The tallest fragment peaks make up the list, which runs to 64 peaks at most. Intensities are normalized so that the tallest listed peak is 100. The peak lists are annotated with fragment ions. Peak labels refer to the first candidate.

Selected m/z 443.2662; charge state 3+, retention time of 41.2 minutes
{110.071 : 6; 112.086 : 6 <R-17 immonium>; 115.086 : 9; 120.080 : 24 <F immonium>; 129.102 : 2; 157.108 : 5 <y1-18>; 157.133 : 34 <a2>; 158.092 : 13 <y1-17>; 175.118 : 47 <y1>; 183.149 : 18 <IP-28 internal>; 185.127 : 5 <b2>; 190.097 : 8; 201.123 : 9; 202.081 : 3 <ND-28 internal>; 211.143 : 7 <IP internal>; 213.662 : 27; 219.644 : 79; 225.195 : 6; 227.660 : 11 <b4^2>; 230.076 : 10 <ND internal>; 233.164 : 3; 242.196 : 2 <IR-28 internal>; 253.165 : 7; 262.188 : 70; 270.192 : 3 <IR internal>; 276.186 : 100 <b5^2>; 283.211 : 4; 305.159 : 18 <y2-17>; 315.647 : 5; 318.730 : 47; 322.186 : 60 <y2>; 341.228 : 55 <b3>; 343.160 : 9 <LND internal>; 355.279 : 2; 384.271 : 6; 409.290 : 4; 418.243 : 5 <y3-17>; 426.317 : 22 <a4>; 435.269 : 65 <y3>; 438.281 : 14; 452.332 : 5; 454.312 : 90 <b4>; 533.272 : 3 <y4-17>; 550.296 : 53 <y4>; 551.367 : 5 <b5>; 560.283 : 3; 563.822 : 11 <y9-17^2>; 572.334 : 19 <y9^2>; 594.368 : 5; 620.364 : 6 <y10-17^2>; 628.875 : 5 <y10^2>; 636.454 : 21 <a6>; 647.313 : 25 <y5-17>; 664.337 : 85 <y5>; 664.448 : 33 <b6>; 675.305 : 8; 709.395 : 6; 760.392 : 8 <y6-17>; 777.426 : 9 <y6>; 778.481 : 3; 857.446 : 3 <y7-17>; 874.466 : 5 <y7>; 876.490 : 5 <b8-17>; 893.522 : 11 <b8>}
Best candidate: AIRIPLNDLFR
ID confidence: confident, 99%
Mods: none; Calculated mass: 1326.7772 Da; Mass error: -0.3 ppm; Matched intensity: 73%; Bond coverage: 10 of 10; Taxon: Homo sapiens; Neutral mass: 1326.777 Da; Order not shown by the fragments: none

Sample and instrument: The sample under study is from Homo sapiens. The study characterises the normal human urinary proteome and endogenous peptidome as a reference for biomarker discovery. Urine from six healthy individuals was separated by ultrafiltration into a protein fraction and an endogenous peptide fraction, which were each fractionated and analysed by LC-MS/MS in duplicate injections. Conditions of this sample: material: urine; clinical group: healthy; extract: protein fraction (ultrafiltration retentate, digested); fraction: fraction 7-9; method: LC-MS/MS, Q Exactive. Tandem mass spectra were obtained by HCD.